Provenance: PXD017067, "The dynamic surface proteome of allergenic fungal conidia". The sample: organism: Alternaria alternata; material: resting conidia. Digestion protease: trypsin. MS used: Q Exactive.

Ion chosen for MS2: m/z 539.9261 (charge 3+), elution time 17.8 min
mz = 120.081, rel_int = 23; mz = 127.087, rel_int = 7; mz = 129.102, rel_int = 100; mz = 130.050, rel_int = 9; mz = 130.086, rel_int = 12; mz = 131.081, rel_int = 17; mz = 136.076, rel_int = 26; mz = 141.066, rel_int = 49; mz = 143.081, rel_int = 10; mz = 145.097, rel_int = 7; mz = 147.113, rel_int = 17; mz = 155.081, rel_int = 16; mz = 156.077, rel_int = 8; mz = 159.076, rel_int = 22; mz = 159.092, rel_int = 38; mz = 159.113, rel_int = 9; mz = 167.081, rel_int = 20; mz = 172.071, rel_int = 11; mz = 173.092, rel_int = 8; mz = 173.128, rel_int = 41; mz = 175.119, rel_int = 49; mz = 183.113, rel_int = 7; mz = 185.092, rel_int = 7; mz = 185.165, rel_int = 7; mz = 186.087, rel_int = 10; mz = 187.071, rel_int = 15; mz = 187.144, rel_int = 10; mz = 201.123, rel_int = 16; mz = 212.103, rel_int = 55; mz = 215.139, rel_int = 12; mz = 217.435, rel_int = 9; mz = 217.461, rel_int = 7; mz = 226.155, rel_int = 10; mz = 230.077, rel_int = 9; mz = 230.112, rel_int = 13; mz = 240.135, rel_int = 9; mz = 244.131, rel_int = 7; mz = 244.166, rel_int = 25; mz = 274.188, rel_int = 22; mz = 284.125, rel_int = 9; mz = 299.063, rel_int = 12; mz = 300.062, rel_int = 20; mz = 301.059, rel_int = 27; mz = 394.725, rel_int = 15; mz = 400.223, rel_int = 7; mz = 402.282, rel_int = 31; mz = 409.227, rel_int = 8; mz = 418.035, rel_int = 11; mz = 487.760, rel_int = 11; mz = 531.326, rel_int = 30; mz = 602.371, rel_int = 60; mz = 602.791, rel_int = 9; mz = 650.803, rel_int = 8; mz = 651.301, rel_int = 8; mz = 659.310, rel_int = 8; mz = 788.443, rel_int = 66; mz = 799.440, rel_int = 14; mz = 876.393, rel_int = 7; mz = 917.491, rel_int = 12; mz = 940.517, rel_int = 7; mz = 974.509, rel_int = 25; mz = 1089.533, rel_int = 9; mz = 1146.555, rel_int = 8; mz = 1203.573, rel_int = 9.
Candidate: GTAANGGDGEWAEKVR [99%]
Molecular formula: C67H104N22O25 | Matched intensity: 56% | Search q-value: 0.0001 | Precursor neutral mass: 1616.756 Da | Cleavage: one end was not made by the enzyme | Order not shown by the fragments: G1-T2
Fragment matches: y1 = 175.119, y2 = 274.188, y3 = 402.282, y4 = 531.326, y5 = 602.371, y6 = 788.443, y6^2 = 394.725, y7 = 917.491, y8 = 974.509, y8^2 = 487.760, y9 = 1089.533, y10 = 1146.555, y11 = 1203.573, y12^2 = 659.310, b2 = 159.076, b3 = 230.112, y12-NH3^2 = 650.803, b2-H2O = 141.066, b3-H2O = 212.103, a2 = 131.081, int(AA) = 143.081, int(TA-CO) = 145.097, int(TA-H2O) = 155.081, int(NG) = 172.071, int(TA) = 173.092, int(AN) = 186.087, int(GE) = 187.071, int(GGD) = 230.077, int(TAA) = 244.131, immonium W = 159.092, y12-NH3^2+i = 651.301